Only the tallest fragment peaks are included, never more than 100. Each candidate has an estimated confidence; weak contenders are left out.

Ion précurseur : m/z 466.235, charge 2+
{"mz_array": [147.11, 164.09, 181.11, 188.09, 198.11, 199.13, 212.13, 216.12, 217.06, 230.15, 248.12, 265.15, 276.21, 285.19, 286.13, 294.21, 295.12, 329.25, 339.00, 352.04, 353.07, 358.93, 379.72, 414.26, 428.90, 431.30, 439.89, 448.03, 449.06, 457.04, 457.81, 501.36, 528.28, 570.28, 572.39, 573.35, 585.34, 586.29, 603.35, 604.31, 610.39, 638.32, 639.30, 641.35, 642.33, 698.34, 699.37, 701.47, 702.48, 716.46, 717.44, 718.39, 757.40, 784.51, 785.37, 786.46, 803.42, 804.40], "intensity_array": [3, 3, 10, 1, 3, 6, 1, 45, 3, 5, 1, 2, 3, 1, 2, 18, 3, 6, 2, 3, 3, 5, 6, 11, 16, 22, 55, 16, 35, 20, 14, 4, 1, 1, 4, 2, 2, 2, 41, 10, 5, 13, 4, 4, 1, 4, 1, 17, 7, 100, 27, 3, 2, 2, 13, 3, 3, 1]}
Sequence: SQID(+57.02)HFK (0.90)
Modified residues: carbamidomethylation on D4 | Elemental formula: C41H62N12O13 | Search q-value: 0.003 | Precursor neutral mass: 930.455 Da | Order not shown by the fragments: S1-Q2
Interpreted peaks:
147.11,y1
198.11,b2-H2O
199.13,b2-NH3
216.12,b2
276.21,y2-H2O
294.21,y2
329.25,b3
358.93,y5 2+
414.26,y3-NH3
431.30,y3
457.04,precursor-H2O 2+
501.36,b4
585.34,y4-H2O
603.35,y4
604.31,y4 isotope
610.39,a5
638.32,b5
639.30,b5 isotope
698.34,y5-H2O
716.46,y5
717.44,y5 isotope
785.37,b6
786.46,b6 isotope

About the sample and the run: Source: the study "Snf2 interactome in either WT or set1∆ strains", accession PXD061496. Taxonomy: Saccharomyces cerevisiae. Conditions of this sample: material: Snf2-GFP affinity purification; extract: GFP nanobody pull-down, in-gel trypsin digest. Proteins were cut into peptides with trypsin. MS used: Orbitrap Fusion. Fragments were measured at unit resolution, so match them within 0.5 m/z.